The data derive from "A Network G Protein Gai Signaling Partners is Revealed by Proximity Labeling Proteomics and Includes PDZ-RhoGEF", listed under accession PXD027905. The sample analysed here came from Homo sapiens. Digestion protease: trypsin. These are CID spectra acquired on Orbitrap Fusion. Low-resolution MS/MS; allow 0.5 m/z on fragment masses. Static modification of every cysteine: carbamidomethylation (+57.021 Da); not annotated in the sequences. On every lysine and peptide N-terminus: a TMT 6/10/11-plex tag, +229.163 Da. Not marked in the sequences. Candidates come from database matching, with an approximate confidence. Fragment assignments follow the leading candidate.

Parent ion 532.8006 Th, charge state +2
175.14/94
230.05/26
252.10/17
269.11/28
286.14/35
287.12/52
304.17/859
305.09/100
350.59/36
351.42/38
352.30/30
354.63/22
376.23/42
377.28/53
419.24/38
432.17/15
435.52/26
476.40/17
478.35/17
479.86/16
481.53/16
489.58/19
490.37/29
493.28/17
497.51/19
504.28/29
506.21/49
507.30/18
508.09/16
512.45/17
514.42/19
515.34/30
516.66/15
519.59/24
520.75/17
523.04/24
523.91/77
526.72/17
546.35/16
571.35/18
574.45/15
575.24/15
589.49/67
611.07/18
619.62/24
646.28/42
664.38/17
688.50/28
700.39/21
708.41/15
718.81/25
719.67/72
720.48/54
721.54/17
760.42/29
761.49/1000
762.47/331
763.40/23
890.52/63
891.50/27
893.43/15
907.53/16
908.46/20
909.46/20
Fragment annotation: 175.14 -> y1; 304.17 -> y2; 419.24 -> y3; 688.50 -> y6; 377.28 -> b1; 490.37 -> b2; 589.49 -> b3; 761.49 -> b5; 890.52 -> b6; 286.14 -> y2-H2O; 287.12 -> y2-NH3; 523.91 -> precursor-H2O 2+; 762.47 -> b5 13C; 891.50 -> b6 13C
Call: FIVGDER
Conf.: very strong
PTMs: only the fixed ones; Elemental formula: C45[13C]4H78N11[15N]O14; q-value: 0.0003; Organism: Homo sapiens; Neutral mass: 1063.587 Da